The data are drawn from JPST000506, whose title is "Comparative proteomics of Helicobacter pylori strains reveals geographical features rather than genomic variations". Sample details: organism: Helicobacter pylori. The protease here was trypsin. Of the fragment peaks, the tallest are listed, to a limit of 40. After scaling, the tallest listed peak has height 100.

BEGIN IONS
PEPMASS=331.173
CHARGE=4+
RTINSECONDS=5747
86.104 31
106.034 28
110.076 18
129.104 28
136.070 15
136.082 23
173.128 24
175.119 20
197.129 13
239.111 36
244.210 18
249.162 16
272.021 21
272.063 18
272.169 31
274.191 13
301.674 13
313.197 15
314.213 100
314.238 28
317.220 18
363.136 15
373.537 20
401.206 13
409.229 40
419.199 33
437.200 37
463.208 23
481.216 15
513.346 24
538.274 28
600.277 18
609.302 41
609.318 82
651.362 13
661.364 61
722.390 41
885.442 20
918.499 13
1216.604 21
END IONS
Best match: HTPTYIAEHPR
Estimated confidence: secure, 99%
Molecular formula: C59H88N18O17; Calculated mass: 1320.6575 Da; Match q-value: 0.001
Matched peaks:
175.119 y_1
272.169 y_2
409.229 y_3
538.274 y_4
609.318 y_5
722.390 y_6
885.442 y_7
239.111 b_2
600.277 b_5
419.199 b_4-H2O